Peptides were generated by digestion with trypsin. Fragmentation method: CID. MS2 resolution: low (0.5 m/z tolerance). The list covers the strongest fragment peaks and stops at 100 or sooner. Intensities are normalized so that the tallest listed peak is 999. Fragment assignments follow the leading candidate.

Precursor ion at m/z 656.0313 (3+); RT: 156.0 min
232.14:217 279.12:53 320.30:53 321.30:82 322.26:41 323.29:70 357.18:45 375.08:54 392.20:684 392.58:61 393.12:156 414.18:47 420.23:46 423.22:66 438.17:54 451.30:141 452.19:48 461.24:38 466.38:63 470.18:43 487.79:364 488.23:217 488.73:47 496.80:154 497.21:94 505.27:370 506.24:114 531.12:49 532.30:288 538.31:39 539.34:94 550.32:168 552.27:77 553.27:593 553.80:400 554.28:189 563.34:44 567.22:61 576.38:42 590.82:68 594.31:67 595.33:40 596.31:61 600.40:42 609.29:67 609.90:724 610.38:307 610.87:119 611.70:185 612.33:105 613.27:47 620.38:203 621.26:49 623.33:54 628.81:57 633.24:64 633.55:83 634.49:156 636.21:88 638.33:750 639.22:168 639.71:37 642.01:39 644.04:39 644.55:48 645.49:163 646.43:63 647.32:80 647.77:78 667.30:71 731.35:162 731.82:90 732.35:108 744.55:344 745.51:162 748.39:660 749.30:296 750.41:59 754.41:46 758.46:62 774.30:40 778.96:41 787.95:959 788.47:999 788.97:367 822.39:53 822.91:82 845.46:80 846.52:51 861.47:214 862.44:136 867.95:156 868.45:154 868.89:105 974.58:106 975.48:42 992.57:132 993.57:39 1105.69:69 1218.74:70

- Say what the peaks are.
  232.14 y2
392.20 y3
487.79 y8++
505.27 y4
506.24 y4 iso1
532.30 b2
553.27 b7++
609.90 b8++
611.70 y10++
645.49 b3
646.43 b3 iso1
731.82 b10++
744.55 b4
745.51 b4 iso1
748.39 y6
749.30 y6 iso1
787.95 b11++
845.46 b5
846.52 b5 iso1
861.47 y7
862.44 y7 iso1
867.95 b12++
974.58 y8
975.48 y8 iso1
992.57 b6
993.57 b6 iso1
1105.69 b7
1218.74 b8

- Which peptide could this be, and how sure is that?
  (tmtpro)-NLLVTM(ox)LIDQLC(cam)GR (prob. 0.99)

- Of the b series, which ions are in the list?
  b2, b3, b4, b5, b6, b7, b8, b10, b11 and b12.

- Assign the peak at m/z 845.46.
  At m/z 845.46: b5, corresponding to the first 5 residues (NLLVT), charge 1+.